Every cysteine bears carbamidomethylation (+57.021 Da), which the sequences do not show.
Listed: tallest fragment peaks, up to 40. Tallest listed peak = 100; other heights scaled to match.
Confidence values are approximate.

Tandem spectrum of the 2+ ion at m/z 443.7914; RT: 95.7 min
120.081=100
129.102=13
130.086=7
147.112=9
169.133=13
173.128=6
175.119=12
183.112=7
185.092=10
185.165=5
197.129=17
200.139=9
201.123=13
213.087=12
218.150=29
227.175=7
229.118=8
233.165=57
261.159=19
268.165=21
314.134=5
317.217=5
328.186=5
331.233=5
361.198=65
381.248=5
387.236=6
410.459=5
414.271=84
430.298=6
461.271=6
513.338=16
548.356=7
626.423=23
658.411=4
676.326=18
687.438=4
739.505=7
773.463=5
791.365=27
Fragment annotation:
ion	m/z
immonium F	120.081
y1-H2O	129.102
y1-NH3	130.086
y1	147.112
VP-CO internal	169.133
VP internal	197.129
y2-H2O	200.139
y2-NH3	201.123
y2	218.150
LL internal	227.175
a2	233.165
b2	261.159
PVA internal	268.165
y3	317.217
y4	414.271
y5	513.338
y6	626.423
y7	739.505
Peptide call: FLLVPVAK (0.99)
Modifications: none | Monoisotopic mass: 885.5688 Da | Precursor error: -0.6 ppm | Matched intensity: 66% | Bonds covered: 7 of 7 | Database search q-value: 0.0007 | Source protein: Protein HTATIP2 (DPMN_006540, A0A9D4RXK1) | Residues whose order the peaks leave open: none

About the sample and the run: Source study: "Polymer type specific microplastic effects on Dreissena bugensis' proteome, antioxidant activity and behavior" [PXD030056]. Taxon: Dreissena rostriformis bugensis. Experimental condition: material: digestive gland. Proteins were cut into peptides with trypsin. Analysis was carried out on Q Exactive HF-X.